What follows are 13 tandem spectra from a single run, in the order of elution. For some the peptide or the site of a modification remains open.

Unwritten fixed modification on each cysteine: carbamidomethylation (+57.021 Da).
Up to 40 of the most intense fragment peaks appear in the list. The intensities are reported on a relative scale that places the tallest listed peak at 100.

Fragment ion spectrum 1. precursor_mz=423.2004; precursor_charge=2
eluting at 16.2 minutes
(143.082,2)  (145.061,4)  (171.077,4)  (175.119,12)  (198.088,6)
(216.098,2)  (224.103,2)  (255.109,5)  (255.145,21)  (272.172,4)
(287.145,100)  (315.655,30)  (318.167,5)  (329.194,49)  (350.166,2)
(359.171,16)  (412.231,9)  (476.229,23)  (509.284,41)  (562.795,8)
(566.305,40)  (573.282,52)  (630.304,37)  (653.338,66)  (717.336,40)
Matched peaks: y1 = 175.119, y2 = 272.172, y3 = 329.194, y4 = 476.229, y5 = 573.282, y5(2+) = 287.145, y6 = 630.304, y6(2+) = 315.655, y7 = 717.336, y7(2+) = 359.171, b3 = 216.098, y2-NH3 = 255.145, y4-CH4SO = 412.231, y5-CH4SO = 509.284, y6-CH4SO = 566.305, y7-CH4SO = 653.338, y7-H2O(2+) = 350.166, b3-H2O = 198.088, b4-H2O = 255.109, SG internal = 145.061
Sequence: GASGPM[Oxidation]GPR [95%]
Elemental formula: C33H56N12O12S; Backbone bonds with an ion: 7 of 8; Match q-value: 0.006; Species: Homo sapiens

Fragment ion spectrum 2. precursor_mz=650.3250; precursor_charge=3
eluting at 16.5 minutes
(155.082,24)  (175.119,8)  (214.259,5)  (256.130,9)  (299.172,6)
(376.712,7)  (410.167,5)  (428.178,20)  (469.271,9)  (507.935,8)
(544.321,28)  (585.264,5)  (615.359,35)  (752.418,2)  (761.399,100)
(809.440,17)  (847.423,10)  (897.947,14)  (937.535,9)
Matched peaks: y1 = 175.119, y6 = 544.321, y7 = 615.359, y8 = 752.418, y8(2+) = 376.712, y9 = 809.440, y10 = 937.535, y10(2+) = 469.271, y16(2+) = 761.399, y18(2+) = 847.423, y19(2+) = 897.947, b2 = 155.082, b3 = 256.130, b5 = 428.178, b5-H2O = 410.167, P[Oxidation]GK internal = 299.172, P[Oxidation]GKNGD internal = 585.264
Sequence: GPTGDP[Oxidation]GKNGDKGHAGLAGAR [35%]

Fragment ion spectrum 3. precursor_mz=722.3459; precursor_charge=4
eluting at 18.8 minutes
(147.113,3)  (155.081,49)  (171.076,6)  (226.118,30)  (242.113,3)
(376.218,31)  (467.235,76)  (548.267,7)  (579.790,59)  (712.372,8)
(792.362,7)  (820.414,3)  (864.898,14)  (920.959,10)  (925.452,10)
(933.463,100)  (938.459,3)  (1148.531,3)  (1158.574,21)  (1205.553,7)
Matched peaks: y1 = 147.113, y4 = 376.218, y6 = 548.267, y9 = 820.414, y10 = 933.463, y10(2+) = 467.235, y13 = 1158.574, y13(2+) = 579.790, b2 = 155.081, b3 = 242.113, b10 = 792.362, b20(2+) = 864.898, P[Oxidation]G internal = 171.076, PQ internal = 226.118
Sequence: GPSGPQGPGGPP[Oxidation]GPKGNSGEPGAP[Oxidation]GSKGDTGAK [30%]

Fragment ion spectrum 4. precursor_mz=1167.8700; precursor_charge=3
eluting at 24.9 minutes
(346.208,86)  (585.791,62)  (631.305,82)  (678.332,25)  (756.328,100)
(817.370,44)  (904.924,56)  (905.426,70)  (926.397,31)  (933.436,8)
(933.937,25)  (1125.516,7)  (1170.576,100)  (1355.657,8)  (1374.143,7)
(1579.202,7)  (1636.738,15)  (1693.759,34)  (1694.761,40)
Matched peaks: y4 = 346.208, y7 = 631.305, y9 = 817.370, y13 = 1170.576, y13(2+) = 585.791, y15 = 1355.657, y15(2+) = 678.332, y20(2+) = 904.924, y21(2+) = 933.436, b8 = 756.328, b10 = 926.397, b18 = 1636.738, b19 = 1693.759, y19-NH3 = 1694.761, y20(2+) iso1 = 905.426
Sequence: GAP[Oxidation]GDRGEP[Oxidation]GPP[Oxidation]GPAGFAGPP[Oxidation]GADGQPGAKGEP[Oxidation]GDAGAK [35%]

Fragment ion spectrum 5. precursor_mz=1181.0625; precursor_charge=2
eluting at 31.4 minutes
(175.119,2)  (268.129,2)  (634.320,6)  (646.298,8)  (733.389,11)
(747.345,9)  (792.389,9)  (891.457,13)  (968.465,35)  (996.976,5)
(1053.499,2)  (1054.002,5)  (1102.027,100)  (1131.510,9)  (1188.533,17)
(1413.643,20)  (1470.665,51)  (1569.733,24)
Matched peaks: none
Sequence: no peptide assigned

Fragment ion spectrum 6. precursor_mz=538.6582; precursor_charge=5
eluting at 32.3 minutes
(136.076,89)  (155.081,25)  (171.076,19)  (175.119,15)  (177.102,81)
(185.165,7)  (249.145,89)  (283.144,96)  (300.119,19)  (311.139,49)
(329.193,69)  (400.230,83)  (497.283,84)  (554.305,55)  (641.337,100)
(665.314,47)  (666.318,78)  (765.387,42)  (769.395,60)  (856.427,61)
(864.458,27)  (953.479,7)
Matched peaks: y1 = 175.119, y3 = 329.193, y4 = 400.230, y5 = 497.283, y5(2+) = 249.145, y6 = 554.305, y7 = 641.337, y9 = 769.395, y10 = 856.427, y11 = 953.479, a2 = 177.102, GP internal = 155.081, P[Oxidation]G internal = 171.076, P[Oxidation]GE internal = 300.119
Sequence: GFSGLQGPPGPP[Oxidation]GSP[Oxidation]GEQGPSGASGPAGPR [10%]; alternatively GFSGLQGPP[Oxidation]GPPGSP[Oxidation]GEQGPSGASGPAGPR [10%]; alternatively GFSGLQGPP[Oxidation]GPP[Oxidation]GSPGEQGPSGASGPAGPR [10%]
Localization is not certain.

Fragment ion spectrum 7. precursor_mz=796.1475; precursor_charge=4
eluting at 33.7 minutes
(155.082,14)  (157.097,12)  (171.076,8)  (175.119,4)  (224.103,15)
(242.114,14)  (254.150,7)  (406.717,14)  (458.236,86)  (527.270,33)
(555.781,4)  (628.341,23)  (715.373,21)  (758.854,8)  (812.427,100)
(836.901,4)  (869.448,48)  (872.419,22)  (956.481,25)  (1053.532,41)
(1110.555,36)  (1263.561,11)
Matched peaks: y1 = 175.119, y4 = 458.236, y6 = 628.341, y7 = 715.373, y8 = 812.427, y8(2+) = 406.717, y9 = 869.448, y10 = 956.481, y11 = 1053.532, y11(2+) = 527.270, y12 = 1110.555, y12(2+) = 555.781, b2 = 155.082, b3 = 242.114, b14 = 1263.561, b17(2+) = 758.854, b19(2+) = 836.901, b20(2+) = 872.419, b3-H2O = 224.103, GV internal = 157.097, P[Oxidation]G internal = 171.076, PGV internal = 254.150
Sequence: GPSGPP[Oxidation]GPDGNKGEPGVVGAVGTAGPSGPSGLPGER [30%]

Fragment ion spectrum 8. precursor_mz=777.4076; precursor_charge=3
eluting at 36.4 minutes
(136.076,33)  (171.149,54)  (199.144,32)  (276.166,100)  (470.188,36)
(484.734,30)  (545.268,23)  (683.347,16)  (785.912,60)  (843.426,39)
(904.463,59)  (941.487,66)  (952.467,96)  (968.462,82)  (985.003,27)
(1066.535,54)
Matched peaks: y2 = 276.166, y5 = 545.268, y15(2+) = 785.912, y16(2+) = 843.426, y18(2+) = 941.487, y19(2+) = 985.003, y20(2+) = 1066.535, b2 = 199.144, a2 = 171.149, Imm-Y = 136.076
Sequence: VVYSPVDGTRPSESIVVPGN[Deamidated]TR [90%]
Elemental formula: C101H164N28O35; Backbone bonds with an ion: 7 of 21; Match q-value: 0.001; Species: Homo sapiens

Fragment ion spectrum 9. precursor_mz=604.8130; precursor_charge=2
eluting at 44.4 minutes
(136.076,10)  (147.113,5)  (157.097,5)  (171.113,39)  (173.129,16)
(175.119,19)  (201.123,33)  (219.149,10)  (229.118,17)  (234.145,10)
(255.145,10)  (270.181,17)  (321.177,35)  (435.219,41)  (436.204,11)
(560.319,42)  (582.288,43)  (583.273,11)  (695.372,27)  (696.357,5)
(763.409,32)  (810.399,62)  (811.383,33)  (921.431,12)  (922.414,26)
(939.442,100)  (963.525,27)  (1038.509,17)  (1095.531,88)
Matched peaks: y1 = 147.113, y2 = 234.145, y3 = 321.177, y4 = 436.204, y5 = 583.273, y6 = 696.357, y7 = 811.383, y8 = 939.442, y9 = 1038.509, y10 = 1095.531, b2 = 171.113, b3 = 270.181, y8-H2O = 921.431, y8-NH3 = 922.414, GV internal = 157.097, DL-CO internal = 201.123, DL internal = 229.118
Sequence: LGVQDLFN[Deamidated]SSK [50%]; alternatively LGVQ[Deamidated]DLFNSSK [45%]
Localization is not certain.
Species: Homo sapiens

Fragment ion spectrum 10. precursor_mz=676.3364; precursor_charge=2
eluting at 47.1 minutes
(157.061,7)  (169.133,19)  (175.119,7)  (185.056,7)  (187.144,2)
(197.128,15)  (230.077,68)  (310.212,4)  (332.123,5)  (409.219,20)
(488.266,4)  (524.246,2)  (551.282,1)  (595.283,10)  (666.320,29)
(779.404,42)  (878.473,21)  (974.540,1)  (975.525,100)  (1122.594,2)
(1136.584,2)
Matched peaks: y1 = 175.119, y3 = 409.219, y4 = 524.246, y5 = 595.283, y6 = 666.320, y7 = 779.404, y8 = 878.473, y9 = 975.525, y9(2+) = 488.266, y10 = 1122.594, b2 = 230.077, PV-CO internal = 169.133, PV internal = 197.128, PVL internal = 310.212
Sequence: NN[Deamidated]FPVLAAN[Deamidated]SFR [50%]; alternatively N[Deamidated]NFPVLAAN[Deamidated]SFR [45%]
Localization is not certain.
Species: Homo sapiens

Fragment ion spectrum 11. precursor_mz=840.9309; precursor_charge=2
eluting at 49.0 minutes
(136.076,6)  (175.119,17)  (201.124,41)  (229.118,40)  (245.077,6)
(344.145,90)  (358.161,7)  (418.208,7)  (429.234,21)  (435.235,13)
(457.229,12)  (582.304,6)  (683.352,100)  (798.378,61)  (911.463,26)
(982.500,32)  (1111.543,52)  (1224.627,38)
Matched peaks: y1 = 175.119, y3 = 435.235, y4 = 582.304, y5 = 683.352, y6 = 798.378, y7 = 911.463, y8 = 982.500, y9 = 1111.543, y10 = 1224.627, b2 = 229.118, b3 = 344.145, b4 = 457.229, y3-NH3 = 418.208, a2 = 201.124, a4 = 429.234, ED internal = 245.077, EDI internal = 358.161, Imm-Y = 136.076
Sequence: VEDIIEAIN[Deamidated]TFPYR [99%]
Elemental formula: C77H117N17O25; Backbone bonds with an ion: 11 of 13; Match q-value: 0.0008; Species: Homo sapiens

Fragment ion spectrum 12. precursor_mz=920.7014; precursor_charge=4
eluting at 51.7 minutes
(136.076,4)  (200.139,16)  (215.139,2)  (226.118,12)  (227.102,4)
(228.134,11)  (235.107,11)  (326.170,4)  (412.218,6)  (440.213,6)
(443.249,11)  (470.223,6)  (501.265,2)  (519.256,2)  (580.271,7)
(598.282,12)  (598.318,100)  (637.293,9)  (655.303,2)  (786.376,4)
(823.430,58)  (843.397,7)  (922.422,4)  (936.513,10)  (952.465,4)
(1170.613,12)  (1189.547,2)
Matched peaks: y4 = 501.265, y5 = 598.318, y7 = 823.430, y7(2+) = 412.218, y8 = 936.513, y10 = 1170.613, b7 = 598.282, b8 = 655.303, b11 = 922.422, b14 = 1189.547, b7-H2O = 580.271, b8-H2O = 637.293, PQ internal = 226.118, FS internal = 235.107, PP[Oxidation]GPPG internal = 519.256
Sequence: TGDAGPVGPP[Oxidation]GPP[Oxidation]GPPGPPGPPSAGFDFSFLPQPPQEK [25%]

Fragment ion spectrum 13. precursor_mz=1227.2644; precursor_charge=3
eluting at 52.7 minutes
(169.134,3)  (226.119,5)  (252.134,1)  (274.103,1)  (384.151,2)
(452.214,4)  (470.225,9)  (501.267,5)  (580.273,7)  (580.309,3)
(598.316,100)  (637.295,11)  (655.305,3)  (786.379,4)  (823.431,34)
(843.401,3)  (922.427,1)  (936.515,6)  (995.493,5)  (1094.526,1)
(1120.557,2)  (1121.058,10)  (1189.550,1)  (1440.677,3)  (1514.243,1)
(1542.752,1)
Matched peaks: y4 = 501.267, y5 = 598.316, y7 = 823.431, y8 = 936.515, y21(2+) = 1120.557, b3 = 274.103, b8 = 655.305, b11 = 922.427, b14 = 1189.550, b17 = 1440.677, y5-H2O = 580.309, b5-H2O = 384.151, b7-H2O = 580.273, b8-H2O = 637.295, PQ internal = 226.119, GPP internal = 252.134, PPQE internal = 452.214
Sequence: TGDAGPVGPP[Oxidation]GPP[Oxidation]GPPGPPGPPSAGFDFSFLPQPPQEK [30%]

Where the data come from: The origin of the sample is Homo sapiens. Sample details: material: dental calculus (ancient). Enzyme: trypsin. Tandem mass spectra were obtained on Q Exactive HF.